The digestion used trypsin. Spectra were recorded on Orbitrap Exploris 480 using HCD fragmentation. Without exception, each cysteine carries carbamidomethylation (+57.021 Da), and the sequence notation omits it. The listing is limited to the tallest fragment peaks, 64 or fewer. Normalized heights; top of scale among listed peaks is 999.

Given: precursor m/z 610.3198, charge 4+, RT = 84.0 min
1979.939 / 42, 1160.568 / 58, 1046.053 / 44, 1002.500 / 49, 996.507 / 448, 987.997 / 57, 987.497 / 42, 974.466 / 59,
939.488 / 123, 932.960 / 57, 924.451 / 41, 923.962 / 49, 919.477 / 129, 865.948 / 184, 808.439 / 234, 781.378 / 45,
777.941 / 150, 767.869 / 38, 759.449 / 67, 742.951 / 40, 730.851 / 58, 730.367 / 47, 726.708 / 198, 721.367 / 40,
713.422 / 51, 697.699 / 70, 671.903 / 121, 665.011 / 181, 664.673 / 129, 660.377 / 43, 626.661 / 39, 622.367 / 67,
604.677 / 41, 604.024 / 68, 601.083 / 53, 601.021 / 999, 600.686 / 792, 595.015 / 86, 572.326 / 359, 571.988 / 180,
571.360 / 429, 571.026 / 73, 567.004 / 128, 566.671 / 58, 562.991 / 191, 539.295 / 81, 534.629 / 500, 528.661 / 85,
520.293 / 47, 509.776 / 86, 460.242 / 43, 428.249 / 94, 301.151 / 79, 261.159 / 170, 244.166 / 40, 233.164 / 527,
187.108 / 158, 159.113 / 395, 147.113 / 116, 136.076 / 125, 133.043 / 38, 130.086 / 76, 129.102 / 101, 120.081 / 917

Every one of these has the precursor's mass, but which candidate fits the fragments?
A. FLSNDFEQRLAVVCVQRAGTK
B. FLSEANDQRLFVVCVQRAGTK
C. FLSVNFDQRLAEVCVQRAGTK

Candidate C, FLSVNFDQRLAEVCVQRAGTK. Count the b and y ions that match: 11 for A, 10 for B and 16 for C.

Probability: 99%
Assigned peaks:
120.08 → immonium F
233.16 → a2
996.51 → y17++
808.44 → y14++
726.71 → y19+++
865.95 → y15++
665.01 → y17+++ isotope
261.16 → b2
664.67 → y17+++
919.48 → y8
939.49 → y16++
147.11 → y1
129.10 → y1-H2O
509.78 → y9++
539.30 → y14+++
301.15 → SVN internal
130.09 → y1-NH3
697.70 → y18+++
759.45 → y7
988.00 → y17-NH3++
460.24 → y8++
660.38 → y6
987.50 → y17-H2O++
626.66 → y16+++
133.04 → immonium C(cam)